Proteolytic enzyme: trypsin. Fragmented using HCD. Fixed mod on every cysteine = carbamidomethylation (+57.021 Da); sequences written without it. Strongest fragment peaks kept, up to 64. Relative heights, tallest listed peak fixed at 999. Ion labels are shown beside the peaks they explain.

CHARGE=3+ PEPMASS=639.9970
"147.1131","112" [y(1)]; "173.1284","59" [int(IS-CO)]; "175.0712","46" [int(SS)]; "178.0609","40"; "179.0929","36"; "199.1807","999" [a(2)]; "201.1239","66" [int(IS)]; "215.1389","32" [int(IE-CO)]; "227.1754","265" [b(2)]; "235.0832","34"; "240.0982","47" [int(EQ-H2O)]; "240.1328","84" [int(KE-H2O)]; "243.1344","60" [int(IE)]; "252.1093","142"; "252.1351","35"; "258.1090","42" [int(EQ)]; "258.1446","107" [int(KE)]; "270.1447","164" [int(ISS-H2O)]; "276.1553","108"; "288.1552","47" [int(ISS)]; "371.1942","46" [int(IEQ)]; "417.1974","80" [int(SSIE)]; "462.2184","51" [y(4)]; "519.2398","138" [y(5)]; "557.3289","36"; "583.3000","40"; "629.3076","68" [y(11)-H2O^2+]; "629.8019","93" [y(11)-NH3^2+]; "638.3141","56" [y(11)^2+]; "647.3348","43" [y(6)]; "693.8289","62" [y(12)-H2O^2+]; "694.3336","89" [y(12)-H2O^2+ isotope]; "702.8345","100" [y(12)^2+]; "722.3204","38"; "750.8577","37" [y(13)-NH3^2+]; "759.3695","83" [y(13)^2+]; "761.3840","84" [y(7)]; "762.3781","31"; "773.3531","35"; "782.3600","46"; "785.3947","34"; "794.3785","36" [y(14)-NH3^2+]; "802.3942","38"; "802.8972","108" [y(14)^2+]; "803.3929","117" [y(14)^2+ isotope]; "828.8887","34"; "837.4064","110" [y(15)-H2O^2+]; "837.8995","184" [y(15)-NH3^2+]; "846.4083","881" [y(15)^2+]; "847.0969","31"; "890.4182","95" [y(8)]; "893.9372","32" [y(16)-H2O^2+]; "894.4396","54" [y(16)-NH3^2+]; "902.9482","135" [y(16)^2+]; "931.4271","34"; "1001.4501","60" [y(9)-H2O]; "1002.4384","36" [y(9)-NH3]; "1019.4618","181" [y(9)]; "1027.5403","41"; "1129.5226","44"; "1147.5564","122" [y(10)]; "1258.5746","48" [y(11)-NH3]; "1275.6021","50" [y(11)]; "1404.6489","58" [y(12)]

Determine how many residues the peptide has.
A total of 17 residues.

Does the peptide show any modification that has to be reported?
No, none to report.

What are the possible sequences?
IISSIEQKEENKGAEDK
Confidence: 95%
Runners-up: IISSIEQKEENKGADEK (5%)
The order of two neighbouring residues is in doubt.

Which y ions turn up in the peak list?
y1, y4, y5, y6, y7, y8, y9, y10, y11, y12, y13, y14, y15 and y16.

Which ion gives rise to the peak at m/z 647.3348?
For m/z 647.3348, the assignment is y(6): the last 6 residues (KGAEDK), charge 1+.

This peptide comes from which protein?
LOW QUALITY PROTEIN: 14-3-3 protein epsilon (LOC103512747, A0A1S4EG41, Diaphorina citri), residues 62 to 78.

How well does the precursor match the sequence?
Calc. m/z 639.9970, error 0.0 ppm.